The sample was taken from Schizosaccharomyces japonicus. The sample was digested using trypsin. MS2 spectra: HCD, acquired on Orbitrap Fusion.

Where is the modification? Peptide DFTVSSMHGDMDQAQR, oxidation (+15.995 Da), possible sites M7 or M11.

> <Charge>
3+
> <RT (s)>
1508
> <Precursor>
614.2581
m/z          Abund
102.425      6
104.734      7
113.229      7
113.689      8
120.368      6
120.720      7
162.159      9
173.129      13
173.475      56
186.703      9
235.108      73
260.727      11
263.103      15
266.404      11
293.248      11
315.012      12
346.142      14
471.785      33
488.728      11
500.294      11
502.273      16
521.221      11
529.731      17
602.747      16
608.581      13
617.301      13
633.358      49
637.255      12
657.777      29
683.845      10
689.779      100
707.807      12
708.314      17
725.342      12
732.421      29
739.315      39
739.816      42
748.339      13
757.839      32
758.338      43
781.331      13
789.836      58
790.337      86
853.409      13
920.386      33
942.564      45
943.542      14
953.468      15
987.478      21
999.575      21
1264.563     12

y(6) at 748.339 and y(8) at 920.386 can be explained by M7 but not by M11. Modified at M7: DFTVSSM(ox)HGDMDQAQR.

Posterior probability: 99%
Marked peaks:
235.108,a(2)
263.103,b(2)
346.142,b(3)-H2O
502.273,y(4)
602.747,y(10)^2
608.581,precursor-NH3^3
617.301,y(5)
637.255,y(11)-H2O^2
657.777,y(12)-CH4SO^2
689.779,y(12)^2
739.315,y(13)^2
739.816,y(13)^2 iso1
748.339,y(6)
757.839,y(14)-CH4SO^2
758.338,y(14)-CH4SO^2 iso1
781.331,y(14)-NH3^2
789.836,y(14)^2
790.337,y(14)^2 iso1
920.386,y(8)